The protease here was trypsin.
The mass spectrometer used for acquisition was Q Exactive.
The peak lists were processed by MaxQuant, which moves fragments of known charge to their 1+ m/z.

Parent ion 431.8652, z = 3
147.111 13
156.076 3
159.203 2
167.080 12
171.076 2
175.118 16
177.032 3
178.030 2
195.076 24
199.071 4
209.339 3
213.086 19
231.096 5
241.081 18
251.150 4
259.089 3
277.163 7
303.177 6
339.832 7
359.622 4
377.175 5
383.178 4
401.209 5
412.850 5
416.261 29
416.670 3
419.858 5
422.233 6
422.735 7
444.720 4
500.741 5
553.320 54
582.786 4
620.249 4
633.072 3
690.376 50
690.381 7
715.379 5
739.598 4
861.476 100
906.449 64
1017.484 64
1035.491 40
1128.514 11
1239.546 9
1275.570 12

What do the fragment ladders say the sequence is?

The neutral mass of the precursor (m/z 431.8652, 3+) is 1292.574 Da.

Series: y; read from: C-terminus; start: water plus a proton (19.018):
y1 175.118: +156.100 = R
y2 303.177: +128.059 = Q
y3 416.261: +113.084 = L/I
y4 553.320: +137.059 = H
y5 690.381: +137.061 = H
y7 906.449: +216.068 = tentatively D + T, or E + S, order unknown
y8 1035.491: +129.042 = E
Subtract the last y ion from the whole peptide (MH+): 258.09 = possibly E + E

So far the sequence reads (258.09 Da)E(216.068 Da)HHLQR, with masses in place of the unread parts. Each L may be isoleucine.

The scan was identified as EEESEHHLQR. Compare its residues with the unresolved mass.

Gap 258.09 -> EE (258.085)
Gap 216.068 -> SE (216.075)
The peptide's calculated mass is 1292.575 Da.

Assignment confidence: confident
Peak assignments:
  175.12 y1+
  231.10 a2+
  241.08 b2-H2O+
  251.15 internal-HL
  259.09 b2+
  277.16 y4++
  303.18 y2+
  401.21 y6-H2O++
  416.26 y3+
  444.72 y7-H2O++
  553.32 y4+
  690.38 y5+
  906.45 y7+
  1017.48 y8-H2O+
  1035.49 y8+